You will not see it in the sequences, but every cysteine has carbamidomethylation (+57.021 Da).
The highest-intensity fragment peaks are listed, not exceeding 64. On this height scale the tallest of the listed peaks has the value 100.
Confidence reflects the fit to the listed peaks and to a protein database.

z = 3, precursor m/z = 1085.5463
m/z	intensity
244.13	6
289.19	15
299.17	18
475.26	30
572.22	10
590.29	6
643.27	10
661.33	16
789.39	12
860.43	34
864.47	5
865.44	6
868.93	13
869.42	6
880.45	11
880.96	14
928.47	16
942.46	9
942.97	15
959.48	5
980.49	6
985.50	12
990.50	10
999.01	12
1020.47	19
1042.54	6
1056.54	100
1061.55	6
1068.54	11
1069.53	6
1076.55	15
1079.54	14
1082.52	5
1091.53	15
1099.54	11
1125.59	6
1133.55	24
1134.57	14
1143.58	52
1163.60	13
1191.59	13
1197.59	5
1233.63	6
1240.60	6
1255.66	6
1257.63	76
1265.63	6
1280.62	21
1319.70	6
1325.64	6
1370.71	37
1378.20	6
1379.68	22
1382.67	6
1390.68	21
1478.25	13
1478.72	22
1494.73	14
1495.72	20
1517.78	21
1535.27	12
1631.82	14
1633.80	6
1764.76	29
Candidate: GQLSDDEKFLFVDKNFINSPVAQADWAAK picked at isotope +1 0.90
Modifications: none
Molecular formula: C148H221N37O46
Protein: Myosin-11 (MYH11, P35749)
Residues: 5-33
Taxon: Homo sapiens
Measured neutral mass: 3253.617 Da (M+1 peak)
Residues whose order the peaks leave open: G1-L3, S4-D6, E7-F9, P20-V21, A27-K29
Fragment ions: 244.13 int. DK, 289.19 y3, 299.17 b3, 475.26 y4, 590.29 y5, 661.33 y6, 789.39 y7, 860.43 y8, 868.93 b15++, 880.45 y16++, 942.46 b16++, 942.97 b16++ 13C, 990.50 b17-NH3++, 999.01 b17++, 1020.47 b9, 1056.54 y10, 1079.54 parent-NH3+++, 1099.54 b19++, 1125.59 y11-H2O, 1133.55 b10, 1143.58 y11, 1197.59 b21++, 1240.60 y12-NH3, 1257.63 y12, 1280.62 b11, 1319.70 y23++, 1370.71 y13, 1379.68 b12, 1478.25 y26++, 1494.73 b13, 1495.72 b13 13C, 1517.78 y14, 1631.82 y15

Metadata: Sample source (organism): Homo sapiens. The sample: material: lung tissue; clinical group: lung adenocarcinoma tumor; method: nanoLC-MS/MS, Q Exactive Plus, data-dependent, label-free. Peptides were generated by digestion with trypsin. The peptide ions were fragmented by HCD.